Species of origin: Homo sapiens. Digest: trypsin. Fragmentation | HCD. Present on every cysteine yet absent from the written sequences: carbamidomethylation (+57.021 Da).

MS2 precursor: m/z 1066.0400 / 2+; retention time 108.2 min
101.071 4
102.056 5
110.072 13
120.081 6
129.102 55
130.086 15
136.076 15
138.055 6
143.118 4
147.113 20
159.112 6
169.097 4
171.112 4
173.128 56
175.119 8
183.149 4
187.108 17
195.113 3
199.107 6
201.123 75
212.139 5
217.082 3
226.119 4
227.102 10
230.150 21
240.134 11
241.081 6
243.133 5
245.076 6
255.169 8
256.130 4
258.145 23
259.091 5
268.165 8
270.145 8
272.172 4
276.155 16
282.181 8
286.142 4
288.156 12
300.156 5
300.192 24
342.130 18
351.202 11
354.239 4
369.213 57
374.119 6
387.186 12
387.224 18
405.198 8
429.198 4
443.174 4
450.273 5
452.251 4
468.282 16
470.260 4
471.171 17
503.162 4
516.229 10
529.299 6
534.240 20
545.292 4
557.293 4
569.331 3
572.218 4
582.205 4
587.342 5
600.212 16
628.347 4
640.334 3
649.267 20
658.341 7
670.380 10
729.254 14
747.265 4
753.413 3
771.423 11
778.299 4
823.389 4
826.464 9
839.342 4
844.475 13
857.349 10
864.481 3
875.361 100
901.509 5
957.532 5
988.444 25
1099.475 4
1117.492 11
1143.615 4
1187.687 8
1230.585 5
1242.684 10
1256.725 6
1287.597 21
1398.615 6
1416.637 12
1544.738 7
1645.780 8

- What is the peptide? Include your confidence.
  * SLVSVTKEGLELPEDEEEK (99%)

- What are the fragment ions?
  E immonium 102.056; y1-H2O 129.102; y1-NH3 130.086; int(GL-CO) 143.118; y1 147.113; int(VS-CO) 159.112; int(VS-H2O) 169.097; int(GL) 171.112; a2 173.128; int(VS) 187.108; int(PE-CO) 199.107; b2 201.123; int(TK-H2O) 212.139; int(ED-CO) 217.082; int(PE) 227.102; int(TK) 230.150; int(EE-H2O) 241.081; int(LE) 243.133; int(ED) 245.076; y2-H2O 258.145; int(EE) 259.091; int(SVT-H2O) 270.145; y2 276.155; b3-H2O 282.181; int(SVT) 288.156; int(EGL) 300.156; b3 300.192; int(PED) 342.130; b4-H2O 369.213; int(EDE) 374.119; y3-H2O 387.186; b4 387.224; y3 405.198; int(EGLE) 429.198; b5-H2O 468.282; int(PEDE) 471.171; int(EDEE) 503.162; y4-H2O 516.229; y4 534.240; b6-H2O 569.331; b6 587.342; int(PEDEE) 600.212; y5 649.267; int(PEDEEE) 729.254; y6 778.299; y14^2+ 823.389; b8-H2O 826.464; b8 844.475; y7-H2O 857.349; y7 875.361; b9 901.509; y8 988.444; y9-H2O 1099.475; y9 1117.492; b11 1143.615; y10 1230.585; b12 1256.725; y11 1287.597; y12-H2O 1398.615; y12 1416.637; y13 1544.738; y14 1645.780

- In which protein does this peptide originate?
  Heat shock protein HSP 90-beta (HSP90AB1, P08238), residues 532 to 550; the same sequence is also encoded elsewhere (other genes: 1).

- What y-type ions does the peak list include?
  y1, y2, y3, y4, y5, y6, y7, y8, y9, y10, y11, y12, y13 and y14.

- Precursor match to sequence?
  That is an error of +3.5 ppm, since the calculated m/z is 1066.0363.